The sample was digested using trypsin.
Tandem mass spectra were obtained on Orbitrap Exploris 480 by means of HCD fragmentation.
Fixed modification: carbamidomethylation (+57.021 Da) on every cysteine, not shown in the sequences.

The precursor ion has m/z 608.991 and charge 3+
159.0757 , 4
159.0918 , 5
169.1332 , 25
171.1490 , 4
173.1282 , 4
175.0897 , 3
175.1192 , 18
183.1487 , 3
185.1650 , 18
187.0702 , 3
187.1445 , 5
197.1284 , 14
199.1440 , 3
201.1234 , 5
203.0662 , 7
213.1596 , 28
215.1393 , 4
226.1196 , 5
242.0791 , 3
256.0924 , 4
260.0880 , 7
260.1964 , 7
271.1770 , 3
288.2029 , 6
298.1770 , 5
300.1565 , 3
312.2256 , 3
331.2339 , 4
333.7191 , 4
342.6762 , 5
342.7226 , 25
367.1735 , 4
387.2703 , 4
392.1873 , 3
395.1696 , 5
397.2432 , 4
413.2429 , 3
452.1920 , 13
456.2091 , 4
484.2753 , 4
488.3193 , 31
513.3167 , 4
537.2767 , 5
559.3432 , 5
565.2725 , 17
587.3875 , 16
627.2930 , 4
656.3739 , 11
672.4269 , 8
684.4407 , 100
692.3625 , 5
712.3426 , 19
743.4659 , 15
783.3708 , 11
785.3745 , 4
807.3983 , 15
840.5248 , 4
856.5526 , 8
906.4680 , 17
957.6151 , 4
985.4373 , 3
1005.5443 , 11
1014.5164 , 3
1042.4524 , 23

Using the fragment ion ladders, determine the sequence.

The 3+ precursor ion, m/z 608.991, has neutral mass 1823.951 Da.

Take water plus a proton (19.018) as the start and read the y series from the C-terminus:
y1 175.1192: +156.1014 = R
y2 288.2029: +113.0837 = L/I
y3 387.2703: +99.0674 = V
y4 488.3193: +101.0490 = T
y5 587.3875: +99.0682 = V
y6 684.4407: +97.0532 = P
y? 840.5248: +156.0841 = possibly R, or G + V
The whole peptide (MH+) lies 984.43 above the last y ion, matching unidentified residues

b series, read from the N-terminus, beginning at a proton (1.007):
b? 187.0702: +186.0629 = possibly W, or A + D, or E + G
b? 395.1696: +208.0994 = possibly A + H
b? 452.1920: +57.0224 = G
b? 565.2725: +113.0805 = L/I
b? 712.3426: +147.0701 = F
b? 783.3708: +71.0282 = A
b? 985.4373: +202.0665 = possibly A + M, or D + S
b? 1042.4524: +57.0151 = G

The complement of y 684.4407 lies 99.07 from b 1042.4524: V

Reading, N- to C-terminus: <186.0629><208.0994>GLFA<202.0665>GVPVTVLR (unresolved stretches are given as masses). L is written for L/I.

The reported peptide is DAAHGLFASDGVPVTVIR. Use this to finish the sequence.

DA accounts for the 186.0629 gap (calc. 186.064).
AH accounts for the 208.0994 gap (calc. 208.096).
SD accounts for the 202.0665 gap (calc. 202.059).
The whole peptide comes to 1823.953 Da, against 1823.951 measured.

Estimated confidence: 99%
Peaks accounted for: 175.1192 -> y1; 288.2029 -> y2; 387.2703 -> y3; 488.3193 -> y4; 587.3875 -> y5; 684.4407 -> y6; 342.7226 -> y6++; 840.5248 -> y8; 187.0702 -> b2; 395.1696 -> b4; 452.1920 -> b5; 565.2725 -> b6; 712.3426 -> b7; 783.3708 -> b8; 392.1873 -> b8++; 985.4373 -> b10; 1042.4524 -> b11; 271.1770 -> y2-NH3; 333.7191 -> y6-H2O++; 159.0757 -> a2; 367.1735 -> a4; 537.2767 -> a6; 169.1332 -> internal-VP-CO; 173.1282 -> internal-VT-CO; 185.1650 -> internal-VI-CO; 197.1284 -> internal-VP; 201.1234 -> internal-VT; 203.0662 -> internal-SD; 213.1596 -> internal-VI; 242.0791 -> internal-SDG-H2O; 260.0880 -> internal-SDG; 298.1770 -> internal-PVT; 397.2432 -> internal-VPVT